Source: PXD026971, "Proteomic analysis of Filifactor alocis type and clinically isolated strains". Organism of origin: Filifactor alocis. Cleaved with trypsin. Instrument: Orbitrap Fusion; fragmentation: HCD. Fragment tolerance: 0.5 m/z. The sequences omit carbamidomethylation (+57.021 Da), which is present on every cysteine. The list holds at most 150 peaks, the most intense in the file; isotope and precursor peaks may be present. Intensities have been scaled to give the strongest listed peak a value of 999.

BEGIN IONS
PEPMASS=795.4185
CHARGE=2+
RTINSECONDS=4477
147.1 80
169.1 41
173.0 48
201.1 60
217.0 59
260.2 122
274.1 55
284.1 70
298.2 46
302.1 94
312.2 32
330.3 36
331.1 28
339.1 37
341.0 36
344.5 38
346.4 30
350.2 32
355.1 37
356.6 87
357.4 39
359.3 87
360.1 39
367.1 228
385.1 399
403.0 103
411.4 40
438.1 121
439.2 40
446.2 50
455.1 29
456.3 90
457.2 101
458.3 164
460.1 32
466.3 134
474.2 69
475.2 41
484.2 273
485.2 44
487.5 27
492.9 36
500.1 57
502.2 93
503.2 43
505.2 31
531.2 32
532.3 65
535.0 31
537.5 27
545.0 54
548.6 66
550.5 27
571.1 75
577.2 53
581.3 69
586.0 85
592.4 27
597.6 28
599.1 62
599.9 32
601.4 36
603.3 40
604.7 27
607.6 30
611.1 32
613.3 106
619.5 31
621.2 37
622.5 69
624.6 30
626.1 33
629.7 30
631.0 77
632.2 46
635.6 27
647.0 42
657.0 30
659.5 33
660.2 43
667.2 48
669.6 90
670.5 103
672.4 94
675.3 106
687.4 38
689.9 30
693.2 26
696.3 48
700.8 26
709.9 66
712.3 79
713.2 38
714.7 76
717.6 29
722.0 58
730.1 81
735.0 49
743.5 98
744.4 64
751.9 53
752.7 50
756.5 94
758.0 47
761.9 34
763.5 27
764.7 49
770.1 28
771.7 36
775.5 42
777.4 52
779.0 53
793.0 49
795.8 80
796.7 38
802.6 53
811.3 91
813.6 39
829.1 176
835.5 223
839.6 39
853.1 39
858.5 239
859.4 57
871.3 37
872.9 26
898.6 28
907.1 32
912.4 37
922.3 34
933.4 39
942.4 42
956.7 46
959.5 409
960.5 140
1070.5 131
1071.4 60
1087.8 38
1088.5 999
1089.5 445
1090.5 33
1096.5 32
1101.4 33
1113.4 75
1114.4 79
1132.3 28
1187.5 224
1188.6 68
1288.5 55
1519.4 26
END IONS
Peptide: EGDTVETDATLVVLK (prob. 0.99)
Calculated mass: 1588.8196 Da
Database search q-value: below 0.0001
Protein match: Glutaconyl-CoA decarboxylase subunit gamma (HMPREF0389_01467, D6GTM9)
Protein positions: 133-147
Species: Filifactor alocis
Precursor neutral mass: 1588.822 Da
Fragment annotation:
147.1	y1
260.2	y2
359.3	y3
458.3	y4
672.4	y6
743.5	y7
858.5	y8
959.5	y9
1088.5	y10
1187.5	y11
302.1	b3
403.0	b4
502.2	b5
1070.5	y10-H2O
169.1	b2-H2O
284.1	b3-H2O
385.1	b4-H2O
484.2	b5-H2O
613.3	b6-H2O
1114.4	b11-H2O
274.1	a3
474.2	a5
603.3	a6
485.2	b5-H2O isotope
859.4	y8 isotope
960.5	y9 isotope
1071.4	y10-H2O isotope
1089.5	y10 isotope
1188.6	y11 isotope